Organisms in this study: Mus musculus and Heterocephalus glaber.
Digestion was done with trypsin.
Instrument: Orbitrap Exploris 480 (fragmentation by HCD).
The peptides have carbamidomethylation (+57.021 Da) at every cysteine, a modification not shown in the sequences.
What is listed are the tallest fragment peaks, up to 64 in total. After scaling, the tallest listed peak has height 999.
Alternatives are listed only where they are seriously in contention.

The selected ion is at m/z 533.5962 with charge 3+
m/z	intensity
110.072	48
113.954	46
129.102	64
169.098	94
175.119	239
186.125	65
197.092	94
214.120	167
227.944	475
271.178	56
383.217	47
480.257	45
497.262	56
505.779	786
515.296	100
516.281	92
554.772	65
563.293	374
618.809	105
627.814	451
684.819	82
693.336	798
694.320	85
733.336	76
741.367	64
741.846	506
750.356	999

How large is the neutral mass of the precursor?
Applying (m/z − 1.00728) × 3 yields 1597.767 Da.

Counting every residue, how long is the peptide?
13 residues.

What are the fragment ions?
y1 at 175.119 | y3 at 383.217 | y6 at 741.367 | y8 2+ at 505.779 | y9 2+ at 563.293 | y10 2+ at 627.814 | y11 2+ at 693.336 | y12 2+ at 750.356 | b2 at 214.120 | y8-NH3 2+ at 497.262 | y10-H2O 2+ at 618.809 | y11-NH3 2+ at 684.819 | y12-NH3 2+ at 741.846 | b2-NH3 at 197.092 | a2 at 186.125 | imm H at 110.072

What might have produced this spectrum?
VNMEDLREQTHAR
Confidence: almost certain

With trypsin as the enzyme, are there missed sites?
After R7; 1 in total.

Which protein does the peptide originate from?
Septin-6 (Septin6, Q9R1T4, Mus musculus), residues 281 to 293; the same sequence is also encoded elsewhere (other genes: 2).

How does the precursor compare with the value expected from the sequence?
Calculated m/z 533.5950 implies an error of +2.3 ppm.

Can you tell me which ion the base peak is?
That's y12 2+ at m/z 750.356, in other words the last 12 residues (NMEDLREQTHAR), charge 2+.